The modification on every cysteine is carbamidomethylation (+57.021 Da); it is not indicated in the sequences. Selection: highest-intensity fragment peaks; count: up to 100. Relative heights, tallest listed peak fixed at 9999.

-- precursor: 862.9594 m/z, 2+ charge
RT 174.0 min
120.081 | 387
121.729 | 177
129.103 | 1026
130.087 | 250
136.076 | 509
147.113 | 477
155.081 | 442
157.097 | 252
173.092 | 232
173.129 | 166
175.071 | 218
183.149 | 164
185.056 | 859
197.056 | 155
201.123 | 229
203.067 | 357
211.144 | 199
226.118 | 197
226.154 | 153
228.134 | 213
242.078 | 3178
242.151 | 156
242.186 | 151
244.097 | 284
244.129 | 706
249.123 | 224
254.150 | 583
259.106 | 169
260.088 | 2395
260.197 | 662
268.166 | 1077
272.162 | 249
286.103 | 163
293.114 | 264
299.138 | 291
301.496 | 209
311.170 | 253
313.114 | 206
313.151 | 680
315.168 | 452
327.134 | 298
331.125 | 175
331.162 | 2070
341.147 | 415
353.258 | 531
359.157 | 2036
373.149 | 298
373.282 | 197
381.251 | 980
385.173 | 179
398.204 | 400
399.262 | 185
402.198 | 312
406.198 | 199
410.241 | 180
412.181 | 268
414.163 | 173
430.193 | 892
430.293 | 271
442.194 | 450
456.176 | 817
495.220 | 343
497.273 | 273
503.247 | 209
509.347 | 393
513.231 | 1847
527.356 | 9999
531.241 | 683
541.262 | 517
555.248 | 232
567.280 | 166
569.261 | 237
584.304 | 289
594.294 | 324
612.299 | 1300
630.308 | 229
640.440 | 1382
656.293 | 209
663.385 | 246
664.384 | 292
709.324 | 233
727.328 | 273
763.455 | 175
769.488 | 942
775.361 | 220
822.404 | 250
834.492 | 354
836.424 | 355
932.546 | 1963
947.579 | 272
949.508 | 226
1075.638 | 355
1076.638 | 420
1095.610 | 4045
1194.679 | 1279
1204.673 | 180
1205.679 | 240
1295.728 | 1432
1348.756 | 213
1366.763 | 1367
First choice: DSGVATVYYEIPGLLK
Match probability: 99%
Also possible: none in contention
Modified residues: none
Molecular formula: C80H125N17O25
Calculated monoisotopic mass: 1723.9033 Da
Bonds covered: 13 of 15
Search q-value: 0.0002
Species: Gallus gallus
Measured neutral mass: 1723.904 Da
Residues the ladder does not order: D1-S2, P12-G13
Peak identities: [(147.11, "y1"), (260.20, "y2"), (373.28, "y3"), (527.36, "y5"), (640.44, "y6"), (769.49, "y7"), (932.55, "y8"), (1095.61, "y9"), (1194.68, "y10"), (1295.73, "y11"), (1366.76, "y12"), (203.07, "b2"), (260.09, "b3"), (359.16, "b4"), (430.19, "b5"), (531.24, "b6"), (630.31, "b7"), (129.10, "y1-H2O"), (130.09, "y1-NH3"), (242.19, "y2-H2O"), (1348.76, "y12-H2O"), (185.06, "b2-H2O"), (242.08, "b3-H2O"), (341.15, "b4-H2O"), (412.18, "b5-H2O"), (513.23, "b6-H2O"), (612.30, "b7-H2O"), (775.36, "b8-H2O"), (175.07, "a2"), (331.16, "a4"), (402.20, "a5"), (503.25, "a6"), (155.08, "internal PG"), (157.10, "internal GV"), (173.09, "internal AT"), (173.13, "internal TV-CO"), (183.15, "internal IP-CO"), (201.12, "internal TV"), (211.14, "internal IP"), (226.12, "internal SGV-H2O"), (228.13, "internal GVA"), (244.13, "internal SGV"), (254.15, "internal VAT-H2O"), (268.17, "internal IPG"), (272.16, "internal VAT"), (293.11, "internal YE"), (299.14, "internal YY-CO"), (315.17, "internal SGVA"), (327.13, "internal YY"), (381.25, "internal IPGL"), (406.20, "internal YEI"), (456.18, "internal YYE"), (555.25, "internal VYYE"), (569.26, "internal YYEI"), (136.08, "imm Y")]

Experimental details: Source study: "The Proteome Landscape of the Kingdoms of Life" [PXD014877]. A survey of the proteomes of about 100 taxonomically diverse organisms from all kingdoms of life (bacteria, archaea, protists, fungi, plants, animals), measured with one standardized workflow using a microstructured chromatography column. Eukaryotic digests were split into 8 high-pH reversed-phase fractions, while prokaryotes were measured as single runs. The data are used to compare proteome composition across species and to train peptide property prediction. Sample details: organism: Gallus gallus; fraction: high-pH fraction 7. The enzyme used for digestion was trypsin. Fragmentation: HCD; instrument: Q Exactive.